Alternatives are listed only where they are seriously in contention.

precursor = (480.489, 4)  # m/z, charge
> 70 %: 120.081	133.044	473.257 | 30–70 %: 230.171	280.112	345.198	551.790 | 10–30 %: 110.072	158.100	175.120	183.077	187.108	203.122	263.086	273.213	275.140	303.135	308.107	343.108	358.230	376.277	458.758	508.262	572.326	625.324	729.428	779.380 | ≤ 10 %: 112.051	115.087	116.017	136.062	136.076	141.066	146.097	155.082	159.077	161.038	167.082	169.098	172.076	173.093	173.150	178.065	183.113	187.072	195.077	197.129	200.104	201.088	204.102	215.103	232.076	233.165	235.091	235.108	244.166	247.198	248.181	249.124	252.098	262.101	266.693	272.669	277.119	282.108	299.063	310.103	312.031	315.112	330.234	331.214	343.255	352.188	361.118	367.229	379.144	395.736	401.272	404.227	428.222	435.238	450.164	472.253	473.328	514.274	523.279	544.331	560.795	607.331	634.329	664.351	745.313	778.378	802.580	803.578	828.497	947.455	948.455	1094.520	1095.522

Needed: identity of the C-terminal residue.
Lysine, K.

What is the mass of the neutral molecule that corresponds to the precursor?
1917.927 Da, from (m/z − 1.00728) × 4.

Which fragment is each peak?
120.081 imm(F), 230.171 tag ion, 266.693 y2^2, 330.234 a1, 331.214 y3^2, 358.230 b1, 376.277 y1, 395.736 y4^2, 458.758 y6-H3PO4^2, 473.257 b2, 523.279 y7-H3PO4^2, 544.331 a3, 551.790 y8-H3PO4^2, 572.326 b3, 625.324 y9-H3PO4^2

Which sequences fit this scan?
[+229.1629]-QDVFGEGS[+79.9663]EERK[+229.1629] (confidence 99%)